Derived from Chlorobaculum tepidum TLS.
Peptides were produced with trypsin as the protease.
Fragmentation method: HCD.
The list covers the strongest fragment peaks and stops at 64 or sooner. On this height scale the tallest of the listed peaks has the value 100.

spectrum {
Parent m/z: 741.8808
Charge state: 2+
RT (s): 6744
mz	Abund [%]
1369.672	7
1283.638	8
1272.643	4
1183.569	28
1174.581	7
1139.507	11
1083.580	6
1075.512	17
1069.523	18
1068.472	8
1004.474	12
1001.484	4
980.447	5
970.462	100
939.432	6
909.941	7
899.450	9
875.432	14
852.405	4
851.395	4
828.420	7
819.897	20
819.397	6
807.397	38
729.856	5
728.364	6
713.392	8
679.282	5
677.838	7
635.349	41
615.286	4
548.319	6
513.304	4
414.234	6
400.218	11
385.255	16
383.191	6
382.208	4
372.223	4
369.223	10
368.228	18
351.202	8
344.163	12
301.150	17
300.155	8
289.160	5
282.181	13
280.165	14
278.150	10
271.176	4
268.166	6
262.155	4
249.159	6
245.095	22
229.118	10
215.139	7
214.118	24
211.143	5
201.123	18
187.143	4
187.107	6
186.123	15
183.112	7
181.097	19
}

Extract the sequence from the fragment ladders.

Neutral precursor mass: 1481.747 Da, from m/z 741.8808 at charge 2+.

y series, reading in from the C-terminus, initial value water plus a proton (19.018):
y? 385.255: +366.237 = unidentified residues
y? 548.319: +163.064 = Y
y? 635.349: +87.030 = S
y? 807.397: +172.048 = a mass that would fit D + G
y? 970.462: +163.065 = Y
y? 1069.523: +99.061 = V
y? 1183.569: +114.046 = N
y? 1369.672: +186.103 = a mass that would fit S + V
Subtract the last y ion from the whole peptide (MH+): 113.08 = L/I

b series, N-terminal end first, starting from the mass of a proton (1.007):
b2 201.123: +200.116 = a mass that would fit L/I + S, or T + V
b4 414.234: +213.111 = a mass that would fit G + R, or N + V
b5 513.304: +99.070 = V

Between the cleavages of b 201.123 and y 1369.672, by the precursor mass: 87.03 = S
Between the cleavages of b 201.123 and y 1183.569, by the precursor mass: 99.07 = V

From these steps alone: LSVNVY<gap 172.048>SY<gap 366.237>. L = Leu or Ile.

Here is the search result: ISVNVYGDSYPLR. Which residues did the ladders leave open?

172.048 Da is GD, whose residues add up to 172.048.
366.237 Da is PLR, whose residues add up to 366.238.
Peptide mass: 1481.751 Da (calculated).

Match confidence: confident, 99%
Assigned peaks:
183.112	b2-H2O
186.123	internal-VN-CO
187.107	internal-SV
201.123	b2
211.143	internal-PL
214.118	internal-VN
271.176	y2-NH3
282.181	b3-H2O
301.150	internal-SVN
368.228	y3-NH3
385.255	y3
400.218	internal-SVNV
414.234	b4
513.304	b5
548.319	y4
635.349	y5
807.397	y7
970.462	y8
1069.523	y9
1183.569	y10
1369.672	y12
Likely co-fragmented peptide: M[+15.9949]PVAEFLNM[+15.9949]ENR (2+, m/z 741.84): b2 245.095, y2 289.160, b3 344.163, y5 679.282, y7 939.432, y8 1068.472, y9 1139.507